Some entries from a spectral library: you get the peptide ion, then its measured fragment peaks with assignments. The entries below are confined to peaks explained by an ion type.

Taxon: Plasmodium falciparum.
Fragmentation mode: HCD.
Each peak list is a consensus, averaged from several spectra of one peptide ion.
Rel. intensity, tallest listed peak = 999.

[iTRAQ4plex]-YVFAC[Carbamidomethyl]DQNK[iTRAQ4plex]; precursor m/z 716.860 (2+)
133.043 36 imm C(cam)
136.076 101 imm Y
145.109 999 whole tag
232.075 29 internal AC[Carbamidomethyl]
244.093 88 internal DQ
276.065 39 internal C[Carbamidomethyl]D
280.178 199 a1
291.215 648 y1
308.173 759 b1
347.103 30 internal AC[Carbamidomethyl]D
379.144 25 internal FAC[Carbamidomethyl]
379.247 97 a2
387.246 30 y2-H2O
388.232 145 y2-NH3
404.124 29 internal C[Carbamidomethyl]DQ
405.259 443 y2
407.242 410 b2
494.171 23 internal FAC[Carbamidomethyl]D
515.306 212 y3-H2O
516.290 671 y3-NH3
526.316 249 a3
533.317 494 y3
554.310 432 b3
597.352 31 a4
625.348 239 b4
630.333 21 y4-H2O
631.319 42 y4-NH3
648.344 291 y4
708.349 98 p-NH3++
757.382 26 a5
785.377 30 b5
790.365 24 y5-H2O
791.349 66 y5-NH3
808.375 411 y5
861.399 21 y6-H2O
862.386 65 y6-NH3
879.412 510 y6
900.405 142 b6
1008.468 25 y7-H2O
1009.456 70 y7-NH3
1026.481 513 y7
1108.525 32 y8-NH3
1125.549 219 y8
Estimated confidence: very high

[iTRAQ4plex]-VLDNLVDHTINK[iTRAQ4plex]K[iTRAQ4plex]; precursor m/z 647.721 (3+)
110.071 145 imm H
145.109 247 whole tag
291.215 999 y1
395.773 85 y4++
446.297 158 y5++
472.289 321 b3
505.822 329 y6-H2O++
514.827 635 y6++
563.411 149 y2
572.343 94 y7++
621.876 77 y8++
641.717 459 p-H2O+++
677.456 253 y3
681.415 77 b5-H2O
699.416 259 b5
735.440 133 y10++
790.537 234 y4
849.495 208 y12++
891.594 129 y5
913.517 184 b7
Estimated confidence: very high

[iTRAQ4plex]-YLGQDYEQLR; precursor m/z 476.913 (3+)
101.071 78 imm Q
102.055 103 imm E
136.076 999 imm Y
145.109 284 whole tag
158.093 120 y1-NH3
175.119 370 y1
240.099 58 internal EQ-H2O
258.109 45 internal EQ
271.177 90 y2-NH3
280.179 61 a1
288.204 138 y2
308.174 238 b1
398.253 34 y3-H2O
399.236 73 y3-NH3
416.263 263 y3
421.259 116 b2
527.296 114 y4-H2O
545.307 340 y4
606.340 76 b4
704.340 55 b5-NH3
708.371 111 y5
721.367 175 b5
823.398 57 y6
Estimated confidence: very high